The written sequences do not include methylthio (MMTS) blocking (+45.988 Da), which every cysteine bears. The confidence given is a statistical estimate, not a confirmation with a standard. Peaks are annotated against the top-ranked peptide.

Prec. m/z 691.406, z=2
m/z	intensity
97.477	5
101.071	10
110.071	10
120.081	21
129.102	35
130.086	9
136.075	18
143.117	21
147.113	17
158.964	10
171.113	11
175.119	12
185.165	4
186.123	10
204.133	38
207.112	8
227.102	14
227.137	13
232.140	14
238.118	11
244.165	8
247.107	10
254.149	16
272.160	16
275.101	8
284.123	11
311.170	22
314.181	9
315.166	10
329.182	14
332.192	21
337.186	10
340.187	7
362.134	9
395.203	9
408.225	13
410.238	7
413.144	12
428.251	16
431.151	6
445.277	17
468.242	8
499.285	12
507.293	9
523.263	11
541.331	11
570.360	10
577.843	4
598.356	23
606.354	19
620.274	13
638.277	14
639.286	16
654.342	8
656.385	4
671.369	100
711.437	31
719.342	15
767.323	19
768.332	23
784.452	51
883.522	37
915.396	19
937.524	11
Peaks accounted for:
147.113,y1 +K
244.165,y2 +P
671.369,y6
784.452,y7 +I
598.356,b6
711.437,b7 +I
129.102,y1-H2O
130.086,y1-NH3
227.137,y2-NH3
654.342,y6-NH3
468.242,b5-NH3
570.360,a6
315.166,NLS internal
101.071,immonium Q
Sequence: ANLSVLIADQLPK, moderate, 75% or ANLSLVIADQLPK, very weak, 10%
The peaks leave doubt about the order of one residue pair.

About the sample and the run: Sample source (organism): Saccharomyces cerevisiae. Recorded for this sample: material: whole cell lysate, affinity pulldown eluate; medium: YPD; time: mid-exponential phase. Protease used: trypsin. The data come from Q Exactive.